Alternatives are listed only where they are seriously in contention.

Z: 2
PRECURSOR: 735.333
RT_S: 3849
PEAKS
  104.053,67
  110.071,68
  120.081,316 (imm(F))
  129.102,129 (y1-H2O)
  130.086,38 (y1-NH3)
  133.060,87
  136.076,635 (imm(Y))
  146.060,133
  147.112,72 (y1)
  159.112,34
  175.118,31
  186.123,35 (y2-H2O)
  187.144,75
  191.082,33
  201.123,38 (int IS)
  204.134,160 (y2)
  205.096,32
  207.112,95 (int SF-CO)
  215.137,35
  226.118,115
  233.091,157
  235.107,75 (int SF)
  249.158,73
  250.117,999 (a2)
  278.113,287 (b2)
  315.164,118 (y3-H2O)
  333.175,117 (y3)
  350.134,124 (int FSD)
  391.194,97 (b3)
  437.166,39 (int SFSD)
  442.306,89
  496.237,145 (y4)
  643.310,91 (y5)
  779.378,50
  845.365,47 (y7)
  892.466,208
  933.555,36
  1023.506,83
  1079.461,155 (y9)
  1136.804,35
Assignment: NYISFSDFYEGK
Conf.: 99%
Monoisotopic mass: 1468.6511 Da | Backbone bonds with an ion: 8 of 11 | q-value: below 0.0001 | Protein: EF-hand domain-containing protein (HMPREF9195_01865, A0AA87NL08) | Precursor neutral mass: 1468.651 Da | Residues the ladder does not order: N1-Y2, S4-F5, S6-D7

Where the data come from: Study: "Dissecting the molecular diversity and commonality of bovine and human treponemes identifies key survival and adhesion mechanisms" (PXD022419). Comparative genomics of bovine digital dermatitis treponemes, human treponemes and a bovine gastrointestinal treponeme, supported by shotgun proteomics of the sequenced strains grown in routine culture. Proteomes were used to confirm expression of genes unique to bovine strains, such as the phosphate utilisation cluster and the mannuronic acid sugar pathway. Conditions of this sample: material: cell pellet. Digest: trypsin. Mass spectrometer: Q Exactive.